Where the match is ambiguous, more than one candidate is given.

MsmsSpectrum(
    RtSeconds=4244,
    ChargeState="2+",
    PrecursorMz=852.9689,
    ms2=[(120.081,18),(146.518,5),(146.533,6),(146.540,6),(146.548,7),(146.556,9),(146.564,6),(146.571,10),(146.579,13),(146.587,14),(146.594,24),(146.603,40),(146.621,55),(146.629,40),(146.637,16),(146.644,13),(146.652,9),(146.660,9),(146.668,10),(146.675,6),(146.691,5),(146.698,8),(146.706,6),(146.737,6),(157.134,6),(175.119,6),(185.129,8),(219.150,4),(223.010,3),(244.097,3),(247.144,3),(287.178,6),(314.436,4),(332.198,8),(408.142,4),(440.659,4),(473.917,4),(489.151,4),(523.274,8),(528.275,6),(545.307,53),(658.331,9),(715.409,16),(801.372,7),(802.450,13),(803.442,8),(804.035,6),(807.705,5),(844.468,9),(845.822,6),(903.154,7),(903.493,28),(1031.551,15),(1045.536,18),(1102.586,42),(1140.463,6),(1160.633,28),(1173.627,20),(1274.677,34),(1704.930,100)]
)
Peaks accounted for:
- y1, 175.12
- y5, 545.31
- y7, 715.41
- y10, 1031.55
- y11, 1102.59
- y12, 1173.63
- y13, 1274.68
- b2, 185.13
- b3, 332.20
- b8, 802.45
- b9, 903.49
- b12, 1160.63
- y5-NH3, 528.28
- a2, 157.13
- p, 1704.93
- Imm-F, 120.08
ID: ALFVTAAQTSGLPSSVR
Assignment confidence: 99%
Calculated mass: 1703.9206 Da | Intensity explained: 47% | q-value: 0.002 | Precursor neutral mass: 1703.923 Da

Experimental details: Organism of origin: Homo sapiens. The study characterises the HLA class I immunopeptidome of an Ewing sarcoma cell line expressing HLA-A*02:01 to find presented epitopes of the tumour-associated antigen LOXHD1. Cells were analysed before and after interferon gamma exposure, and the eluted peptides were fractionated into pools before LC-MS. Conditions of this sample: run type: fraction series; strain: SK-N-MC expressing HLA-A*02:01; material: cells; health: Ewing sarcoma; treatment: untreated; extract: HLA class I peptides (bb7.2 immunoprecipitation); fraction: 2. Was there a digestion step? No, the peptides were measured without protease treatment. The measurements were made on Orbitrap Fusion.